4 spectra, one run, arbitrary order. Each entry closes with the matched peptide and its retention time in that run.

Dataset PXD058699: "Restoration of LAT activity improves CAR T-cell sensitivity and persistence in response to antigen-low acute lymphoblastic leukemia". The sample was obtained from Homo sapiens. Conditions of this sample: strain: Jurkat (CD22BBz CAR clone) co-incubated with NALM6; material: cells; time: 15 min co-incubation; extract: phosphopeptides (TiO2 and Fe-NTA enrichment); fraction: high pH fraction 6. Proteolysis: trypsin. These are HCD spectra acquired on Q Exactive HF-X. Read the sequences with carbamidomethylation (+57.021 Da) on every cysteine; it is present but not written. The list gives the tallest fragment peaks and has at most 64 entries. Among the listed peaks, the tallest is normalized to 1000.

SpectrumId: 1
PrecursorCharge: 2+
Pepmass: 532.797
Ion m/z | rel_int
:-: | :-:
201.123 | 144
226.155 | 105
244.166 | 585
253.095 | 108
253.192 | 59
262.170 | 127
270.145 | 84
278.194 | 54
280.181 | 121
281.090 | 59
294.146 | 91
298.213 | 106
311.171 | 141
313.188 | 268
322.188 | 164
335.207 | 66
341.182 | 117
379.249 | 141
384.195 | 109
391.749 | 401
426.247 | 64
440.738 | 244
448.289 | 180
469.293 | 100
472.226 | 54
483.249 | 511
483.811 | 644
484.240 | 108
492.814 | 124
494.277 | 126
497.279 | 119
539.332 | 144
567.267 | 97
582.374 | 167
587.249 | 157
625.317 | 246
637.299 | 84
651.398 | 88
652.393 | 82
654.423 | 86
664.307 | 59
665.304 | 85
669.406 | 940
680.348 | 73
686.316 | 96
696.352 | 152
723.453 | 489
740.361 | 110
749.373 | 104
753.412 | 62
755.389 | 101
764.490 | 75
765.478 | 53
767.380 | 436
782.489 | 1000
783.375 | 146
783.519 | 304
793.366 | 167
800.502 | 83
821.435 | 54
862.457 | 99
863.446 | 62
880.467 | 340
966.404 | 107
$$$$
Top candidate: ALLSLRS(+79.97)PK
Confidence: 99%
Interpreted peaks: 782.49 y7-H3PO4 | 669.41 y6-H3PO4 | 483.81 prec-H3PO4²⁺ | 244.17 y2 | 723.45 b7-H3PO4 | 767.38 y6 | 391.75 y7-H3PO4²⁺ | 880.47 y7 | 313.19 y3-H3PO4 | 440.74 y7²⁺ | 448.29 y8-H3PO4²⁺ | 582.37 y5-H3PO4 | 201.12 internal-LS | 497.28 y8²⁺ | 384.20 y6²⁺ | 298.21 b3 | 226.16 y2-H2O | 749.37 y6-H2O | 469.29 y4-H3PO4 | 862.46 y7-H2O | 567.27 y4 | 654.42 b6 | 680.35 y5 | 335.21 y6-H3PO4²⁺ | 863.45 y7-NH3 | 821.44 b7
tR = 52.0 min

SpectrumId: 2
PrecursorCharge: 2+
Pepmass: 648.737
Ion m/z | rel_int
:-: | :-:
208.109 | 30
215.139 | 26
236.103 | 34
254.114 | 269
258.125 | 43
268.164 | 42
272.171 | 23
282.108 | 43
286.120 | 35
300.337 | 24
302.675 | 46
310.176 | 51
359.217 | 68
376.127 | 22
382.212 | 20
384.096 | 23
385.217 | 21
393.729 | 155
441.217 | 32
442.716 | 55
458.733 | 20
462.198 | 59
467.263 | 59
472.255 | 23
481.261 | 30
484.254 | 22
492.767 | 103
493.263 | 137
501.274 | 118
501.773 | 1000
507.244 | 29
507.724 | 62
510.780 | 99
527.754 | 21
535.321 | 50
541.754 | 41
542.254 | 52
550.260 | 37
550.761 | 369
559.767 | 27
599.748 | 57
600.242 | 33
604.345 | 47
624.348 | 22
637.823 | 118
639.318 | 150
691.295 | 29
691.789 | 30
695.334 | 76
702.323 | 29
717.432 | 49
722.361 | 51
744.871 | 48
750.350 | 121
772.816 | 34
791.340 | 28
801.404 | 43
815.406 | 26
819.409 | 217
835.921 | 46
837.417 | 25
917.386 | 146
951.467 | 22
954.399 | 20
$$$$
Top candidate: DS(+79.97)PPT(+79.97)PTMYK
Confidence: 99%
Interpreted peaks: 819.41 y7-H3PO4 | 639.32 y5 | 917.39 y7 | 507.72 y8²⁺ | 599.75 prec-H3PO4²⁺ | 310.18 y2 | 722.36 y6-H3PO4 | 282.11 b3-H3PO4 | 441.22 y3 | 458.73 y8-H3PO4²⁺
tR = 56.1 min

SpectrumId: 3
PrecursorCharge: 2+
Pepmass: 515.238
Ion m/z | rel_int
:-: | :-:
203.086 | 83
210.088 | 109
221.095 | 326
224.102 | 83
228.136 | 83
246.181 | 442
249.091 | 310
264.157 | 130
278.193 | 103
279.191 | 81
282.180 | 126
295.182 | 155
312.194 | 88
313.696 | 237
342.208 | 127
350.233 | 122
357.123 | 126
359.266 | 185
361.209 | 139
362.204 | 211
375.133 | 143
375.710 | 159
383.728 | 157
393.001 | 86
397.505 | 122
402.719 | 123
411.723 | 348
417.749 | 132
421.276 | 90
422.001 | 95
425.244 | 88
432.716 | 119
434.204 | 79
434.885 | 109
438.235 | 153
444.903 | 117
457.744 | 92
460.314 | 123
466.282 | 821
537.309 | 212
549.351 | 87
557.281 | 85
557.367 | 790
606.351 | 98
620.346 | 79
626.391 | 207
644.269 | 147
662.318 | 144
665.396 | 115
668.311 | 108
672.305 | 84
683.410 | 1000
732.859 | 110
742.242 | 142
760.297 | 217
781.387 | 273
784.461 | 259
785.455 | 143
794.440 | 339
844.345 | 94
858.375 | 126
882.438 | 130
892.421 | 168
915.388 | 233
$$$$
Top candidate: M(+15.99)TGS(+79.97)PTLVK
Confidence: 99%
Interpreted peaks: 683.41 y7-H3PO4 | 557.37 y5 | 246.18 y2 | 221.10 a2 | 249.09 b2 | 781.39 y7 | 784.46 y8-H3PO4 | 313.70 y6-H3PO4²⁺ | 626.39 y6-H3PO4 | 359.27 y3 | 375.13 b4-H3PO4 | 882.44 y8 | 342.21 y7-H3PO4²⁺ | 460.31 y4 | 432.72 y8-H2O²⁺ | 312.19 internal-PTL | 279.19 y5²⁺
tR = 28.9 min

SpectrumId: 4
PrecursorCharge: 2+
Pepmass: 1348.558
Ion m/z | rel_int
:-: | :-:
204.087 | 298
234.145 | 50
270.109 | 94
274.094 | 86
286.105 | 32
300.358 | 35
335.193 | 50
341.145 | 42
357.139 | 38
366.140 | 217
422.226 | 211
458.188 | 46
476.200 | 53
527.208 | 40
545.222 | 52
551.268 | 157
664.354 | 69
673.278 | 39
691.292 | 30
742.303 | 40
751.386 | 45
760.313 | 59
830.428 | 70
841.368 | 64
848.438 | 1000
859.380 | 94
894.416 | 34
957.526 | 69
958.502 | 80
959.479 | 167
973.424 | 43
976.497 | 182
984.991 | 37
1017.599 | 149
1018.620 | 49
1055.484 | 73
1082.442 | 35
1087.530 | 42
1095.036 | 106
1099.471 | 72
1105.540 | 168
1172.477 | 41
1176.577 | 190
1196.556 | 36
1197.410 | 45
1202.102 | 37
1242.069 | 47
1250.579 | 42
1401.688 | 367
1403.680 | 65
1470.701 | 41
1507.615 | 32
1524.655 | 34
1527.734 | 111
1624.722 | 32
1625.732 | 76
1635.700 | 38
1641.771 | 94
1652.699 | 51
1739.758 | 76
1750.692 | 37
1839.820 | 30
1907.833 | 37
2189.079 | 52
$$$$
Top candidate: DTSATSQS(+79.97)VNGS(+79.97)PQAEQPSLESTSK
Confidence: 95%
Interpreted peaks: 848.44 y8 | 1401.69 y13 | 422.23 y4 | 1176.58 y11 | 976.50 y9 | 1105.54 y10 | 959.48 y9-NH3 | 551.27 y5 | 1527.73 y15-H3PO4 | 1641.77 y16-H3PO4 | 859.38 b9-H3PO4 | 1739.76 y16 | 830.43 y8-H2O | 664.35 y6 | 760.31 b8-H3PO4 | 476.20 b5 | 545.22 b6-H2O | 234.15 y2 | 335.19 y3 | 458.19 b5-H2O | 751.39 y7 | 973.42 b10-H3PO4 | 1087.53 y10-H2O | 1470.70 y14-H3PO4 | 673.28 b7-H2O | 357.14 b4-H2O | 1907.83 y18-H3PO4 | 1750.69 b17-H3PO4 | 286.11 b3-H2O | 691.29 b7
tR = 58.6 min